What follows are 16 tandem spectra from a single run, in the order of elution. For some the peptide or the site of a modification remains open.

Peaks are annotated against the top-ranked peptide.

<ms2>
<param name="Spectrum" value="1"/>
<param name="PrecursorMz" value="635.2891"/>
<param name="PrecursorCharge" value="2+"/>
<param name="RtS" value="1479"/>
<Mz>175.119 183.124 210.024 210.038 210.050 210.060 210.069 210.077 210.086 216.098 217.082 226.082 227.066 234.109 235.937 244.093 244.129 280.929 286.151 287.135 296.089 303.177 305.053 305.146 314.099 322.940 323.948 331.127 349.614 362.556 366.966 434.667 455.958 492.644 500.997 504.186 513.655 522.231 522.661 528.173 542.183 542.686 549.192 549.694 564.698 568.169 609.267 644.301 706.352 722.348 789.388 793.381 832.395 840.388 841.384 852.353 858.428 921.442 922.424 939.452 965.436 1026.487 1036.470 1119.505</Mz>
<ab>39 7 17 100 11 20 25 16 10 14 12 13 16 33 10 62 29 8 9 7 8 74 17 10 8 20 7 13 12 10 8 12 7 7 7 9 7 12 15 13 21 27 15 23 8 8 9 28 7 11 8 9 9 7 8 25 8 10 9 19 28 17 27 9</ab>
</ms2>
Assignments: 216.098 -> a(2), 217.082 -> y(2)-NH3, 226.082 -> b(2)-H2O, 227.066 -> b(2)-NH3, 234.109 -> y(2), 244.093 -> b(2), 287.135 -> y(3)-H2O, 305.146 -> y(3), 314.099 -> b(3)-NH3, 331.127 -> b(3), 522.231 -> PASHE internal, 852.353 -> b(8), 921.442 -> y(9)-H2O, 922.424 -> y(9)-NH3, 939.452 -> y(9), 965.436 -> b(9), 1026.487 -> y(10), 1036.470 -> b(10), 1119.505 -> b(11)-H2O
Sequence: DQSPASHEIATN - favoured, 80%; anything else - outside chance, 20%

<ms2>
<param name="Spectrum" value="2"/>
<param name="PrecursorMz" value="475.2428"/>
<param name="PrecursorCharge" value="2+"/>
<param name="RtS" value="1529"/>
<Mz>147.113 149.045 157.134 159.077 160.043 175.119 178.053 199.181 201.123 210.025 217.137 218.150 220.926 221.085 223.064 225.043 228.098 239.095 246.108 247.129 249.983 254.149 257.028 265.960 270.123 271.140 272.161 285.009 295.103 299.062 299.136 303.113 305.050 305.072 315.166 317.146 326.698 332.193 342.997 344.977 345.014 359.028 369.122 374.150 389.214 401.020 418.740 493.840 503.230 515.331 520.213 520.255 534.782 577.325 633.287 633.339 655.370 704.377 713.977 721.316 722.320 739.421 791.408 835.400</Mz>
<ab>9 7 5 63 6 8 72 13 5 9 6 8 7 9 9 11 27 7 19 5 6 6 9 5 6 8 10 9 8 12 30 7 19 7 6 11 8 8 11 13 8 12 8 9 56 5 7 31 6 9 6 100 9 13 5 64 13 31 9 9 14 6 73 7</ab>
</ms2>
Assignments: 147.113 -> y(1), 159.077 -> b(2), 201.123 -> y(2)-NH3, 218.150 -> y(2), 228.098 -> b(3)-H2O, 246.108 -> b(3), 254.149 -> SAI-H2O internal, 272.161 -> SAI internal, 299.136 -> b(4)-H2O, 303.113 -> MGN internal, 315.166 -> y(3)-NH3, 317.146 -> b(4), 332.193 -> y(3), 374.150 -> MGNA internal, 389.214 -> y(4), 503.230 -> y(5)-NH3, 520.255 -> y(5), 633.339 -> y(6), 704.377 -> y(7), 791.408 -> y(8)
Sequence: SASAIMGNAK - secure, 99%
Matched intensity: 54%; Bond coverage: 8 of 9

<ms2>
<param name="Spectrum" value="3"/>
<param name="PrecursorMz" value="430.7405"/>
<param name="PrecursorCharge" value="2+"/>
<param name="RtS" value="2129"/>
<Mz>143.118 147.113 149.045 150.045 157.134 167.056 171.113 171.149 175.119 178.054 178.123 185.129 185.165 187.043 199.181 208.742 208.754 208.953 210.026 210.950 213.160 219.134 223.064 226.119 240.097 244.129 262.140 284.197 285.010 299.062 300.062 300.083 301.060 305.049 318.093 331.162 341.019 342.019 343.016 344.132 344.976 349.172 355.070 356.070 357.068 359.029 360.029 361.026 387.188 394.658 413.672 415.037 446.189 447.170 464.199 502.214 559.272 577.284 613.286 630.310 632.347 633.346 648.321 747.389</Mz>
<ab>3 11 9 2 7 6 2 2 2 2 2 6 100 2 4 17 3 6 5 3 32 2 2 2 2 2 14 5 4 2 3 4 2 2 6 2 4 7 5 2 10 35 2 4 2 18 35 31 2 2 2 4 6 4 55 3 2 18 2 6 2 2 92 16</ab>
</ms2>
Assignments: 143.118 -> VA-CO internal, 147.113 -> y(1), 157.134 -> AL-CO internal, 171.113 -> VA internal, 185.129 -> AL internal, 185.165 -> a(2), 213.160 -> b(2), 244.129 -> y(2)-H2O, 262.140 -> y(2), 284.197 -> b(3), 300.083 -> N[+0.9840]SD-H2O internal, 318.093 -> N[+0.9840]SD internal, 331.162 -> y(3)-H2O, 349.172 -> y(3), 387.188 -> ALN[+0.9840]S internal, 446.189 -> y(4)-H2O, 447.170 -> y(4)-NH3, 464.199 -> y(4), 559.272 -> y(5)-H2O, 577.284 -> y(5), 630.310 -> y(6)-H2O, 648.321 -> y(6), 747.389 -> y(7)
Sequence: LVALN[+0.9840]SDK - secure, 99%
Matched intensity: 66%; Bond coverage: 7 of 7; Taxon: Mus musculus

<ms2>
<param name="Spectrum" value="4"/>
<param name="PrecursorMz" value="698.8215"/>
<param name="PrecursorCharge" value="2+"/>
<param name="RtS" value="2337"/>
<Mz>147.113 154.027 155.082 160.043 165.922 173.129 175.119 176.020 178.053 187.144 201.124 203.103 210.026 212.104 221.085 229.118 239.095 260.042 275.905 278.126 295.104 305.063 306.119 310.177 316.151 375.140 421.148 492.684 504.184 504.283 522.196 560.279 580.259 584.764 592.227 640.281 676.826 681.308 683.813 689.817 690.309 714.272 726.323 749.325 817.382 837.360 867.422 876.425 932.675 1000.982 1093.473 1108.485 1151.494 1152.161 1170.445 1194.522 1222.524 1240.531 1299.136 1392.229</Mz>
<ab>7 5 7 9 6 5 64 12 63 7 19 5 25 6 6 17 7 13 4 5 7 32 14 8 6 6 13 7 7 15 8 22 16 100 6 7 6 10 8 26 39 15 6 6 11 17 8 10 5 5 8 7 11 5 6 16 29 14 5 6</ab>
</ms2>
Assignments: 175.119 -> y(1), 201.124 -> a(2), 229.118 -> b(2), 316.151 -> b(3), 560.279 -> y(5), 580.259 -> b(5), 584.764 -> y(10) 2+, 640.281 -> y(11)-H2O 2+, 689.817 -> precursor-H2O 2+, 690.309 -> precursor-NH3 2+, 817.382 -> y(7), 837.360 -> b(7), 1093.473 -> b(10), 1151.494 -> y(10)-NH3, 1194.522 -> a(11), 1222.524 -> b(11)
Sequence: VESLEQEAANER plus a sodium ion in place of a proton (+21.982 Da), site not determined - probable, 90%
Taxon: Mus musculus

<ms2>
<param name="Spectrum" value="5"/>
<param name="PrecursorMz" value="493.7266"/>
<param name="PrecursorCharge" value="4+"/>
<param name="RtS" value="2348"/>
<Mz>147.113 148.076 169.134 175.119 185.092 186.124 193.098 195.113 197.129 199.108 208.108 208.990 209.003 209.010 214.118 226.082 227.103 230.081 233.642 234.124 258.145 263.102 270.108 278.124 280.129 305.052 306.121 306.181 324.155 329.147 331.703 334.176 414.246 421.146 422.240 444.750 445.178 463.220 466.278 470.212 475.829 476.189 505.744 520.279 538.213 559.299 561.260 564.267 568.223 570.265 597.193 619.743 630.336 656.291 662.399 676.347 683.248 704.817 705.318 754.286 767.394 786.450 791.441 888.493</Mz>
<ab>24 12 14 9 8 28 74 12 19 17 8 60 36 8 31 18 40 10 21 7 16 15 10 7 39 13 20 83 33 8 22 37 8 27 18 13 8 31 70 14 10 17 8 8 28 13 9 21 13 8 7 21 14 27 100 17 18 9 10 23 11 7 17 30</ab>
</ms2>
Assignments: 147.113 -> y(1), 193.098 -> a(1), 258.145 -> y(2)-NH3, 270.108 -> PGD internal, 306.181 -> a(2), 334.176 -> b(2), 422.240 -> y(3), 463.220 -> b(3), 470.212 -> y(12) 3+, 505.744 -> y(8) 2+, 559.299 -> y(4), 561.260 -> y(9)-H2O 2+, 564.267 -> b(4), 570.265 -> y(9) 2+, 630.336 -> y(5), 656.291 -> y(11) 2+, 704.817 -> y(12) 2+, 705.318 -> y(12) 2+ isotope, 767.394 -> y(6)
Sequence: [+57.0215]-YLETPGDENEHAHFQK - favoured, 70%; anything else - outside chance, 30%

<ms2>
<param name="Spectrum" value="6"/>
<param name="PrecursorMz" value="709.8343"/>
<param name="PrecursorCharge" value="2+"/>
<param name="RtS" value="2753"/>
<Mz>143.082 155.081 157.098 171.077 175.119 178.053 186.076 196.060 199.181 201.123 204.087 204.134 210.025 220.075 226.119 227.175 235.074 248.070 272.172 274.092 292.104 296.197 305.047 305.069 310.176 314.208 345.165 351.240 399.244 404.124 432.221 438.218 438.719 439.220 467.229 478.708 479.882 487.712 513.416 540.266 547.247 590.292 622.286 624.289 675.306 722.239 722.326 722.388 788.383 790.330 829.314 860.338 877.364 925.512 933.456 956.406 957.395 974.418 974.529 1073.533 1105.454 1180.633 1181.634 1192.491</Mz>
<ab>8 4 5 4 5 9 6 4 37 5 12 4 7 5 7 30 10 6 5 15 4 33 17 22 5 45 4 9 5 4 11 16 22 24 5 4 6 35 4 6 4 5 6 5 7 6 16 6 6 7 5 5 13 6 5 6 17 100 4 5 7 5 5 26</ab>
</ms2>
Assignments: 199.181 -> a(2), 201.123 -> LS internal, 204.134 -> y(2), 227.175 -> b(2), 296.197 -> b(3)-H2O, 314.208 -> b(3), 432.221 -> y(4), 478.708 -> y(9)-H2O 2+, 487.712 -> y(9) 2+, 547.247 -> y(5), 675.306 -> y(6), 790.330 -> y(7), 860.338 -> y(8)-NH3, 877.364 -> y(8), 956.406 -> y(9)-H2O, 957.395 -> y(9)-NH3, 974.418 -> y(9), 1105.454 -> y(10), 1192.491 -> y(11)
Sequence: LLSMPSDQDNNGK - secure, 99%
Matched intensity: 53%; Bond coverage: 9 of 12; Taxon: Mus musculus

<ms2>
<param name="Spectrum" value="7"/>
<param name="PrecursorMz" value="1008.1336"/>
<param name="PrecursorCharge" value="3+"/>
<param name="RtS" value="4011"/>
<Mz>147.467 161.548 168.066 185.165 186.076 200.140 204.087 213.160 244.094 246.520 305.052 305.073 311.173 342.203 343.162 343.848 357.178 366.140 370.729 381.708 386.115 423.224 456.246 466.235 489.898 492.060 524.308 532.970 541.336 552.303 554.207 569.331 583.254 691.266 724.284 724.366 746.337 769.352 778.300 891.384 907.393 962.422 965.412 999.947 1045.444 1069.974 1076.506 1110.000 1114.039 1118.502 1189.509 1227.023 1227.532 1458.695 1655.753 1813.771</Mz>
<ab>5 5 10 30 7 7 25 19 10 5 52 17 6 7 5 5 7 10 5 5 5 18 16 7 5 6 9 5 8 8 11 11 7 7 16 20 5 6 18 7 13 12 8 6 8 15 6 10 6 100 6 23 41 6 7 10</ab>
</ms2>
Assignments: 185.165 -> a(2), 213.160 -> b(2), 244.094 -> EN internal, 342.203 -> b(3), 343.162 -> VEN internal, 357.178 -> ENI internal, 423.224 -> PPLD internal, 456.246 -> b(4), 541.336 -> a(5), 552.303 -> b(5)-NH3, 554.207 -> y(4), 569.331 -> b(5), 583.254 -> PPLDC[+57.0215] internal, 691.266 -> y(5), 769.352 -> b(7)-NH3, 778.300 -> y(6), 891.384 -> y(7), 907.393 -> y(15) 2+, 962.422 -> y(8), 1069.974 -> y(18) 2+, 1114.039 -> b(20)-NH3 2+, 1118.502 -> y(19) 2+, 1189.509 -> y(20)-H2O 2+, 1227.023 -> y(21) 2+, 1227.532 -> y(21) 2+ isotope, 1813.771 -> y(15)
Sequence: LVENIGC[+57.0215]PPLDC[+57.0215]PESHQIALSHSC[+57.0215]C[+57.0215]K as its M+1 isotope - probable, 90%
Matched intensity: 59%; Bond coverage: 12 of 25; Taxon: Mus musculus

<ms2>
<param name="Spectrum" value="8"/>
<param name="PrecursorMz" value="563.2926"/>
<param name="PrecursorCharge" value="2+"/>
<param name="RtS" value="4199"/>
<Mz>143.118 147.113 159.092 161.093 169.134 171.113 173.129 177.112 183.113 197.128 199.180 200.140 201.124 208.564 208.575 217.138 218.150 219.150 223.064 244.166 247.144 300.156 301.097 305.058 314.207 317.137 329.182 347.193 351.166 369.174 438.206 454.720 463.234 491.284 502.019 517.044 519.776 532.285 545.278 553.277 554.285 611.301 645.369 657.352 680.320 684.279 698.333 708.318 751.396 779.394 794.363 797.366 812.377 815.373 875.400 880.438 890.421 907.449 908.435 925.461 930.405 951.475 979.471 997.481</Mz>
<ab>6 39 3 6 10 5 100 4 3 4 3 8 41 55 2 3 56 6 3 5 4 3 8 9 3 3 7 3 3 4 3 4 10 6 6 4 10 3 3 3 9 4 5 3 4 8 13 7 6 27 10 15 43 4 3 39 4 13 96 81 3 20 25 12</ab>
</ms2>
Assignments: 147.113 -> y(1), 173.129 -> a(2), 183.113 -> b(2)-H2O, 200.140 -> y(2)-H2O, 201.124 -> b(2), 218.150 -> y(2), 314.207 -> b(3), 329.182 -> y(3)-H2O, 347.193 -> y(3), 454.720 -> y(8)-NH3 2+, 463.234 -> y(8) 2+, 519.776 -> y(9) 2+, 554.285 -> precursor-H2O 2+, 611.301 -> y(5), 680.320 -> y(6)-H2O, 698.333 -> y(6), 751.396 -> a(7), 779.394 -> b(7), 794.363 -> y(7)-H2O, 812.377 -> y(7), 880.438 -> a(8), 890.421 -> b(8)-H2O, 907.449 -> y(8)-H2O, 908.435 -> b(8), 925.461 -> y(8), 951.475 -> a(9), 979.471 -> b(9)
Sequence: SLLNSLEEAK and a sodium ion in place of a proton (+21.982 Da), position not fixed by the fragments - probable, 90%
Taxon: Mus musculus

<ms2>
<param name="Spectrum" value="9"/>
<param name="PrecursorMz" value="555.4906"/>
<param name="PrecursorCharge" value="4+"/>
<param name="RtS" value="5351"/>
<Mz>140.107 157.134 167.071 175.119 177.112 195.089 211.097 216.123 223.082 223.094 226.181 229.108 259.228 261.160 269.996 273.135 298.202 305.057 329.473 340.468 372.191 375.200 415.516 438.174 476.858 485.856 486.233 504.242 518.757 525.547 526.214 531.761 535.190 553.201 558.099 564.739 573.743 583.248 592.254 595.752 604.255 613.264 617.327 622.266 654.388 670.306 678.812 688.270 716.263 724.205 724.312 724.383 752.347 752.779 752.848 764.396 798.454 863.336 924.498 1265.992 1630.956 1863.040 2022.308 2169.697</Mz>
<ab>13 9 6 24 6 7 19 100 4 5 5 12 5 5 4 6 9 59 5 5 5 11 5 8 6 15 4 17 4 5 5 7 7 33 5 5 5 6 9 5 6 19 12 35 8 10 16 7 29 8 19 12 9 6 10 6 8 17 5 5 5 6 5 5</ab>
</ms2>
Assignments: 175.119 -> y(1), 195.089 -> b(2), 375.200 -> y(3), 438.174 -> b(5), 486.233 -> y(4)-H2O, 504.242 -> y(4), 535.190 -> b(6)-H2O, 553.201 -> b(6), 564.739 -> y(9)-H2O 2+, 573.743 -> y(9) 2+, 613.264 -> y(10)-H2O 2+, 617.327 -> y(5), 622.266 -> y(10) 2+, 678.812 -> y(11) 2+, 688.270 -> a(7), 716.263 -> b(7), 752.347 -> y(12) 2+, 752.848 -> y(12) 2+ isotope, 764.396 -> y(6), 863.336 -> b(8)
Sequence: HGAGDDYFIPSQEFLEAER plus a calcium ion in place of two protons (+37.947 Da), site not determined - probable, 90%
Taxon: Mus musculus

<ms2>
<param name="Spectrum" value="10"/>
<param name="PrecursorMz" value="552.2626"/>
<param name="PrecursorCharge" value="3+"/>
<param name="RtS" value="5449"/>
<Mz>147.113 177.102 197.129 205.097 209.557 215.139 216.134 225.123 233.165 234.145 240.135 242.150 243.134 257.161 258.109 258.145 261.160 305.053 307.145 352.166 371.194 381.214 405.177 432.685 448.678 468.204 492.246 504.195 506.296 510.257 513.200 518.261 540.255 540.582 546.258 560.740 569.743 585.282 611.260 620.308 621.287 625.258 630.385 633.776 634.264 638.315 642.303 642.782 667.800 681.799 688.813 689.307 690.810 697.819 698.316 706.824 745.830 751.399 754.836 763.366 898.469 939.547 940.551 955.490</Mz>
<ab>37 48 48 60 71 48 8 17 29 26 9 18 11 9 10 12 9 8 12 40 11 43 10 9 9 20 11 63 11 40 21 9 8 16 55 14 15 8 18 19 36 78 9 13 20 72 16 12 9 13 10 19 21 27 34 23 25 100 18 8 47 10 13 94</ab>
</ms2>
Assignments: 147.113 -> y(1), 215.139 -> a(2), 225.123 -> b(2)-H2O, 243.134 -> b(2), 257.161 -> y(2)-H2O, 258.145 -> y(2)-NH3, 546.258 -> precursor-H2O 3+, 585.282 -> y(10) 2+, 630.385 -> y(5), 642.303 -> y(11) 2+, 697.819 -> y(12)-H2O 2+, 698.316 -> y(12)-NH3 2+, 706.824 -> y(12) 2+, 763.366 -> y(13) 2+
Sequence: ELENLAAMDLELQK and a calcium ion in place of two protons (+37.947 Da), position not fixed by the fragments - uncertain, 40%; anything else - uncertain, 60%

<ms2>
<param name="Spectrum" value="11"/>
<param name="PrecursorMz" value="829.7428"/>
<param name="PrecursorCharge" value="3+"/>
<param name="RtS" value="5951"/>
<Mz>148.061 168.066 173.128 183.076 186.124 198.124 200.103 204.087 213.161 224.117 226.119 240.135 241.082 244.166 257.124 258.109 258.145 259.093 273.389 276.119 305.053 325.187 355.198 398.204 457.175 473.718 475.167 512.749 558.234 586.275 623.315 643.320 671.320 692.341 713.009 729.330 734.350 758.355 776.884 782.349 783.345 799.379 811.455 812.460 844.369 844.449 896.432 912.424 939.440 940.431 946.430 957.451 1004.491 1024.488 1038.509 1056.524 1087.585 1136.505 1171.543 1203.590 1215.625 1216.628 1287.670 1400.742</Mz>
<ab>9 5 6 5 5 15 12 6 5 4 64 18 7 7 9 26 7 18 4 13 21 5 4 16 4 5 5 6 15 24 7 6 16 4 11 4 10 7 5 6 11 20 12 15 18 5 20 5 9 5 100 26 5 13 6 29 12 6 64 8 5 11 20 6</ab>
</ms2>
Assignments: 148.061 -> y(1), 183.076 -> b(2)-NH3, 198.124 -> PQ-CO internal, 200.103 -> b(2), 213.161 -> IV internal, 226.119 -> PQ internal, 257.124 -> b(3), 258.109 -> y(2)-H2O, 259.093 -> y(2)-NH3, 276.119 -> y(2), 398.204 -> PDK[+57.0215] internal, 473.718 -> y(7) 2+, 475.167 -> TEED internal, 558.234 -> PDK[+57.0215]C[+57.0215] internal, 586.275 -> y(9) 2+, 623.315 -> PQPDK[+57.0215] internal, 671.320 -> PDK[+57.0215]C[+57.0215]I internal, 734.350 -> y(5), 783.345 -> PQPDK[+57.0215]C[+57.0215] internal, 799.379 -> PDK[+57.0215]C[+57.0215]IQ internal, 844.369 -> b(8), 939.440 -> b(9)-H2O, 940.431 -> b(9)-NH3, 946.430 -> y(7), 957.451 -> b(9), 1038.509 -> b(10)-H2O, 1056.524 -> b(10), 1171.543 -> y(9), 1203.590 -> b(11)
Sequence: AQGLTEEDIVFLPQPDK[+57.0215]C[+57.0215]IQE - favoured, 70%; anything else - outside chance, 30%

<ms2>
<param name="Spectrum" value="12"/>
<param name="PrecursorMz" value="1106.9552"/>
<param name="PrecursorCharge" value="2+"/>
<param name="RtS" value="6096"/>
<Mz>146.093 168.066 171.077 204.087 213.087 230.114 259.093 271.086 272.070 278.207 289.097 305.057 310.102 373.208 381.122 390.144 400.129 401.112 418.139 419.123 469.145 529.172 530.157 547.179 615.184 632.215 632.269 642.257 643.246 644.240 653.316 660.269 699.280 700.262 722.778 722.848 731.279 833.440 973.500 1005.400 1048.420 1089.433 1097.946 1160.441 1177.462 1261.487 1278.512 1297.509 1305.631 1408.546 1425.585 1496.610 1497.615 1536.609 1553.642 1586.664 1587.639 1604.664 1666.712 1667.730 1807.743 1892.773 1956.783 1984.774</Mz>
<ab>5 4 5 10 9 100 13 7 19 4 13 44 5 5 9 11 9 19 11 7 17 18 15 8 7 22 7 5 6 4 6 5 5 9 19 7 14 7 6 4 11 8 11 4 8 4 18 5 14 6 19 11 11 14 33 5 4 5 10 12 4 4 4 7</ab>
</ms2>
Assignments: none
Sequence: unidentified

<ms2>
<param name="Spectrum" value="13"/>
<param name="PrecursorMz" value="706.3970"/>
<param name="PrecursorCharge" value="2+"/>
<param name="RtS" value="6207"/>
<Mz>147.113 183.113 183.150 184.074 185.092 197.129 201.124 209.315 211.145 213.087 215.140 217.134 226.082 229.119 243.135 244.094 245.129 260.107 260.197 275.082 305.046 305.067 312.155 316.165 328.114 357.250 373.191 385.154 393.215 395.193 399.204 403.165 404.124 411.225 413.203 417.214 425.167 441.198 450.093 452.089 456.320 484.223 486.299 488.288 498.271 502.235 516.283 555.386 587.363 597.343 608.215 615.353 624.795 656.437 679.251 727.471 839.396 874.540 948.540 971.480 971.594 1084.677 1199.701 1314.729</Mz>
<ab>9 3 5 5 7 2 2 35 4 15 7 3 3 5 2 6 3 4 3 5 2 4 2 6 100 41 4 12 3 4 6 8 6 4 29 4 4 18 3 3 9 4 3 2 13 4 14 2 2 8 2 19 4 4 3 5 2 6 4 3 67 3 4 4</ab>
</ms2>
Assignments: 147.113 -> y(1), 183.113 -> TV-H2O internal, 183.150 -> LP-CO internal, 185.092 -> a(2), 197.129 -> VP internal, 201.124 -> TV internal, 211.145 -> LP internal, 213.087 -> b(2), 217.134 -> PF-CO internal, 229.119 -> DL internal, 245.129 -> PF internal, 260.197 -> y(2), 316.165 -> PFA internal, 328.114 -> b(3), 357.250 -> y(3), 413.203 -> a(4), 417.214 -> PFAT internal, 441.198 -> b(4), 456.320 -> y(4), 486.299 -> y(9) 2+, 516.283 -> PFATV internal, 555.386 -> y(5), 615.353 -> PFATVV internal, 656.437 -> y(6), 727.471 -> y(7), 839.396 -> b(8)-H2O, 874.540 -> y(8), 971.594 -> y(9), 1084.677 -> y(10), 1199.701 -> y(11), 1314.729 -> y(12)
Sequence: PDDLPFATVVPLK - secure, 99%
Matched intensity: 69%; Bond coverage: 12 of 12

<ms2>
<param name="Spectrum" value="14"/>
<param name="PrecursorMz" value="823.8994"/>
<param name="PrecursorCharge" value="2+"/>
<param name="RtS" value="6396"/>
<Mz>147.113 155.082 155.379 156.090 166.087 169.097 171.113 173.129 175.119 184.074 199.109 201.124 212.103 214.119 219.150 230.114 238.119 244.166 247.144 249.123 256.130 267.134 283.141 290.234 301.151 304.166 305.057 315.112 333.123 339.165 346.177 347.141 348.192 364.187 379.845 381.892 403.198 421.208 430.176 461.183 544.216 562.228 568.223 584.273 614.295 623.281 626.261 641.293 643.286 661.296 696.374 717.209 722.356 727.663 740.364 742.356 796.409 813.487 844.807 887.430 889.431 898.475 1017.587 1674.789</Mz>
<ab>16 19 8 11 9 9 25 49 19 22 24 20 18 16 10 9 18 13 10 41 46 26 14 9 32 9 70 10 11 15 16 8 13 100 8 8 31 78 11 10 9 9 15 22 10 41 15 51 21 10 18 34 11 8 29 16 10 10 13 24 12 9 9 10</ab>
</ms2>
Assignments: 155.082 -> GP internal, 166.087 -> y(1), 171.113 -> PT-CO internal, 173.129 -> TV-CO internal, 199.109 -> PT internal, 201.124 -> TV internal, 212.103 -> QT-H2O internal, 214.119 -> b(2), 219.150 -> VF-CO internal, 230.114 -> QT internal, 238.119 -> GPT-H2O internal, 247.144 -> VF internal, 249.123 -> y(2)-H2O, 256.130 -> GPT internal, 267.134 -> y(2), 283.141 -> b(3)-H2O, 301.151 -> b(3), 304.166 -> FVG internal, 315.112 -> NSM-H2O internal, 333.123 -> NSM internal, 346.177 -> y(3)-H2O, 347.141 -> SMQ internal, 348.192 -> TVF internal, 364.187 -> y(3), 403.198 -> y(4)-H2O, 421.208 -> y(4), 461.183 -> NSMQ internal, 584.273 -> y(5), 623.281 -> y(6)-H2O, 641.293 -> y(6), 643.286 -> b(6)-H2O, 661.296 -> b(6), 722.356 -> y(7)-H2O, 740.364 -> y(7), 742.356 -> b(7)-H2O, 887.430 -> y(8), 889.431 -> b(8)-H2O
Sequence: VNSMQTVFVGYGPTF - secure, 99%
Matched intensity: 70%; Bond coverage: 11 of 14; Taxon: Mus musculus

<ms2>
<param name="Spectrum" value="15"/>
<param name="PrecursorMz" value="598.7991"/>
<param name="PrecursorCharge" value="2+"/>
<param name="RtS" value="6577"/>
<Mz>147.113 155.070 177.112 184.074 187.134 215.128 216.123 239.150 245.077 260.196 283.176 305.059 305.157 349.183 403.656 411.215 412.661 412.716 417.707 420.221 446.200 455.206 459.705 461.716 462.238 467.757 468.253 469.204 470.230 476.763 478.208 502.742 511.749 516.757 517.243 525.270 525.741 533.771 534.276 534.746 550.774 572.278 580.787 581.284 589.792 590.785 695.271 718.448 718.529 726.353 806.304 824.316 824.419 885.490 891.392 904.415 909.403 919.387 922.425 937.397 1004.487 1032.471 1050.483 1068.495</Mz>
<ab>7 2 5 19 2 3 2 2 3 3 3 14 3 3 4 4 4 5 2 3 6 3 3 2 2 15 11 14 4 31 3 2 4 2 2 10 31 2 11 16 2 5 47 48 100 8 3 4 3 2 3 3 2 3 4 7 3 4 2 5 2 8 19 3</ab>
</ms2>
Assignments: 147.113 -> y(1), 245.077 -> b(2), 260.196 -> y(2), 411.215 -> y(6)-H2O 2+, 420.221 -> y(6) 2+, 467.757 -> y(7)-H2O 2+, 468.253 -> y(7)-NH3 2+, 476.763 -> y(7) 2+, 525.270 -> y(8)-H2O 2+, 534.276 -> y(8) 2+, 589.792 -> precursor-H2O 2+, 726.353 -> y(5), 806.304 -> b(6)-H2O, 824.316 -> b(6), 909.403 -> a(7), 919.387 -> b(7)-H2O, 937.397 -> b(7), 1032.471 -> b(8)-H2O, 1050.483 -> b(8)
Sequence: EDLIWEILK with a calcium ion in place of two protons (+37.947 Da) (unlocalised) - probable, 90%
Taxon: Mus musculus

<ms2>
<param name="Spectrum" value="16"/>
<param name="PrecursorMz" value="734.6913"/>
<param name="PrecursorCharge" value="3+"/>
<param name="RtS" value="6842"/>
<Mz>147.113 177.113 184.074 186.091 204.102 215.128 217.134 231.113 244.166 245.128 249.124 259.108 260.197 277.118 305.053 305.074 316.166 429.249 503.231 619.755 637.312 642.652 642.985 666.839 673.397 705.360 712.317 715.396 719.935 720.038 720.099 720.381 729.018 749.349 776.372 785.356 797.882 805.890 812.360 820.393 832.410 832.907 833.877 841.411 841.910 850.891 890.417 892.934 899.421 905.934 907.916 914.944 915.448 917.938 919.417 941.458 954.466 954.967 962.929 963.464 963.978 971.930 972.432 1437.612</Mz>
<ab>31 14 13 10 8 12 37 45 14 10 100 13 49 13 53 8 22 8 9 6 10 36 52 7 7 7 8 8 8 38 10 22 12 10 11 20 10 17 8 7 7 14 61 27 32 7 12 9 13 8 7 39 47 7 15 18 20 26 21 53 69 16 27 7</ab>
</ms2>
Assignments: none
Sequence: unknown

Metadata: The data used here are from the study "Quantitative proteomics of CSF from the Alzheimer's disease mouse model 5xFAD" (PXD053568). The sample is from Mus musculus. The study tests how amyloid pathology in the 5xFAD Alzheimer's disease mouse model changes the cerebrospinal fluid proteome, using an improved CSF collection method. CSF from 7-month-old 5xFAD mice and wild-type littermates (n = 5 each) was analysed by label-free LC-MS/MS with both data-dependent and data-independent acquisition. The sample: material: cerebrospinal fluid. The proteins underwent trypsin digestion. Tandem mass spectra were obtained on Q Exactive HF by means of HCD fragmentation.